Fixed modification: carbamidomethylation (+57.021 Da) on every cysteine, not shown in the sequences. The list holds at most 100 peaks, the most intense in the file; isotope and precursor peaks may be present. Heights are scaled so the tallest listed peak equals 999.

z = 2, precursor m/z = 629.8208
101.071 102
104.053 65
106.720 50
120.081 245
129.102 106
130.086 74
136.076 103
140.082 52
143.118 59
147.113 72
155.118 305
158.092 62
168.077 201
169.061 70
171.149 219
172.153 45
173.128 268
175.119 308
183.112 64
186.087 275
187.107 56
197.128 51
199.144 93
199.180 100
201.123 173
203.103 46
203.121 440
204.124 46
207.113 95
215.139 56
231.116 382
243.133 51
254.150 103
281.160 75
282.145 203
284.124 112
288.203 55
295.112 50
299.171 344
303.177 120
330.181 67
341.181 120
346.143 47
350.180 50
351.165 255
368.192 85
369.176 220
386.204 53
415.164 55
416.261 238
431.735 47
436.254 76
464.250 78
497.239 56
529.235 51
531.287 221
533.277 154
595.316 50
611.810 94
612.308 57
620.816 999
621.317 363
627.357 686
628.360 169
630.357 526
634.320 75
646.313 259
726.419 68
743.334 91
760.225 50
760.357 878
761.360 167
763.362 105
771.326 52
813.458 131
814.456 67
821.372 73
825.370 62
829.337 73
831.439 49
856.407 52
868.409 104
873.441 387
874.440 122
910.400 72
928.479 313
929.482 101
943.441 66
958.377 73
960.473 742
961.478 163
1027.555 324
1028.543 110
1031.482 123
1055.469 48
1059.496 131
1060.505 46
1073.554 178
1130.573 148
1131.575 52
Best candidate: QGLSLNDDLQR, 99%
Modified residues: none; Molecular formula: C51H87N17O20; Error: -3.4 ppm; Bond coverage: 10 of 10; Taxon: Marchantia polymorpha; Residues the ladder does not order: none
Peak labels:
101.071 → a1
158.092 → a2
168.077 → b2-H2O
169.061 → b2-NH3
173.128 → int LS-CO
175.119 → y1
183.112 → int LS-H2O
186.087 → b2
201.123 → int LS
281.160 → b3-H2O
282.145 → b3-NH3
299.171 → b3
303.177 → y2
368.192 → b4-H2O
369.176 → b4-NH3
386.204 → b4
416.261 → y3
531.287 → y4
595.316 → b6-H2O
620.816 → prec-H2O 2+
621.317 → prec-H2O 2+ isotope
646.313 → y5
743.334 → y6-NH3
760.357 → y6
761.360 → y6 isotope
825.370 → b8-H2O
856.407 → y7-NH3
873.441 → y7
874.440 → y7 isotope
943.441 → y8-NH3
960.473 → y8
961.478 → y8 isotope
1073.554 → y9
1130.573 → y10
1131.575 → y10 isotope

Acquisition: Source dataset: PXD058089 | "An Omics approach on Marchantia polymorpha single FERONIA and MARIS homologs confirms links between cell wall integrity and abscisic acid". Derived from Marchantia polymorpha. Sample details: run type: fraction series; material: thallus with rhizoids; pooled conditions: Tak-1, Tak-2, Mpfer-1, Mpmri-1; extract: strong cation exchange fractionation; fraction: SCX fraction 6. The sample was digested using trypsin. The measurements used Q Exactive Plus as the mass spectrometer and HCD for fragmentation.